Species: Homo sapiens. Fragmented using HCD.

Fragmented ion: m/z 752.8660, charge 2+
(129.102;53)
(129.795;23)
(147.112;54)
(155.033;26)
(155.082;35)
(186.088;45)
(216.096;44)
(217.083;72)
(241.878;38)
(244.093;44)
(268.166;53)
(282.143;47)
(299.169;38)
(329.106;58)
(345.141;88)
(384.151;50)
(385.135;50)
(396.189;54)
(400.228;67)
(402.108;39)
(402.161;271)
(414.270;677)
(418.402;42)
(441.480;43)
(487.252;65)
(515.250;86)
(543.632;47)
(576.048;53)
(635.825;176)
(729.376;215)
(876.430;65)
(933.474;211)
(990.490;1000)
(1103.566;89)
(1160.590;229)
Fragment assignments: 129.102 [y1-H2O], 147.112 [y1], 155.082 [int(PG)], 186.088 [int(QG)], 216.096 [int(DQ-CO)], 217.083 [b2], 244.093 [int(DQ)], 268.166 [int(PGI)], 299.169 [int(QGI)], 345.141 [b3], 384.151 [b4-H2O], 385.135 [b4-NH3], 402.161 [b4], 414.270 [y4], 487.252 [a5], 515.250 [b5], 635.825 [y13-H2O++], 729.376 [y7], 876.430 [y8], 933.474 [y9], 990.490 [y10], 1103.566 [y11], 1160.590 [y12]
Suggested sequence: TDQGIGGFGEEPGIK
Confidence in the match: 0.99
Calculated monoisotopic mass: 1503.7205 Da
Protein: Immediate early response 3-interacting protein 1 (IER3IP1, Q9Y5U9)
Protein positions: 35-49
Protein's organism: Homo sapiens
Measured neutral mass: 1503.717 Da
Order taken from the database: T1-D2, G9-E11, P12-I14